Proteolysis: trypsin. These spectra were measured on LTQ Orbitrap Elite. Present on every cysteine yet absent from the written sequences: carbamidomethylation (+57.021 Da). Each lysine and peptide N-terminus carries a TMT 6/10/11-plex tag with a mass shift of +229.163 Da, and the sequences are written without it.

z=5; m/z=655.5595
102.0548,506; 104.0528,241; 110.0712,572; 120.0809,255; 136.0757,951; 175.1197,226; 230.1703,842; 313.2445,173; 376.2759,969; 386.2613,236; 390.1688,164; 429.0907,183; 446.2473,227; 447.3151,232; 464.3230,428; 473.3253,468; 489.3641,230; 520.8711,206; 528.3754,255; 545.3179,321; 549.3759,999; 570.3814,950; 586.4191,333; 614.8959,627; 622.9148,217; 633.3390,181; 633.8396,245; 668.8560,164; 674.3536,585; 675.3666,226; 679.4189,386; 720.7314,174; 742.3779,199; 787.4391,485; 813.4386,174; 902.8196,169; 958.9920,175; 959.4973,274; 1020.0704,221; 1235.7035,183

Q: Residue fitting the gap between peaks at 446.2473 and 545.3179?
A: They sit 99.0706 apart, and that matches valine (V) (residue mass 99.0684).

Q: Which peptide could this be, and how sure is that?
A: ESVELPLTHPEYYEEMGIKPPK
ID confidence: very strong, 99%

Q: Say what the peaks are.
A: 102.0548 Imm-E, 104.0528 Imm-M, 110.0712 Imm-H, 136.0757 Imm-Y, 230.1703 cleaved tag, 376.2759 y1, 390.1688 internal PEY, 446.2473 b2, 464.3230 y4++, 473.3253 y2, 520.8711 y5++, 545.3179 b3, 549.3759 y6++, 570.3814 y3, 614.8959 y7++, 674.3536 b4, 679.4189 y8++, 787.4391 b5, 958.9920 b14++, 959.4973 b14++ M+1, 1235.7035 b9

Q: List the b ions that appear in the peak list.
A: b2, b3, b4, b5, b9 and b14.